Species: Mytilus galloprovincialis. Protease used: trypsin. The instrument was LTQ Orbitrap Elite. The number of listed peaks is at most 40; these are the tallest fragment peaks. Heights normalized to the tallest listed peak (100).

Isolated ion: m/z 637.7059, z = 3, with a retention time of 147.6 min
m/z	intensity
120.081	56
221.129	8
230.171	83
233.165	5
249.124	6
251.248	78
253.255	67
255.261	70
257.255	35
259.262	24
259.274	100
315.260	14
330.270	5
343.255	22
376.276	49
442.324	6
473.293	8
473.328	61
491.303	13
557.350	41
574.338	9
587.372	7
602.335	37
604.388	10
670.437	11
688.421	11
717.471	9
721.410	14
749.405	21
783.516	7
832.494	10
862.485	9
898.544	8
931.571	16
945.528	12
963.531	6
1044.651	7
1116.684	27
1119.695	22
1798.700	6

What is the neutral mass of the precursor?
Computed: 1910.096 Da. Method: (m/z − 1.00728) × 3.

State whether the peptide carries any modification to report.
Yes (a TMT 6/10/11-plex tag on K2 and a TMT 6/10/11-plex tag on K12).

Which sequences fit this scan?
DK(tmt)EFLTFLTNPK(tmt)
Estimated confidence: 99%

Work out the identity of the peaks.
y(1) 376.276
y(2) 473.328
y(3) 587.372
y(4) 688.421
y(11)²⁺ 898.544
b(2) 473.293
b(3) 602.335
b(4) 749.405
b(5) 862.485
b(6) 963.531
b(6)-H2O 945.528
a(3) 574.338
a(4) 721.410
immonium F 120.081
tag ion 230.171

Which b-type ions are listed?
b2, b3, b4, b5 and b6.

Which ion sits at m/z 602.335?
The peak at m/z 602.335 is the ion b(3), which here means the first 3 residues (DKE), charge 1+.

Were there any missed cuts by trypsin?
Yes; the enzyme missed 1, after K2.

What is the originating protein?
Uncharacterized protein (MGAL_10B026612, A0A8B6GEI5), residues 269 to 280.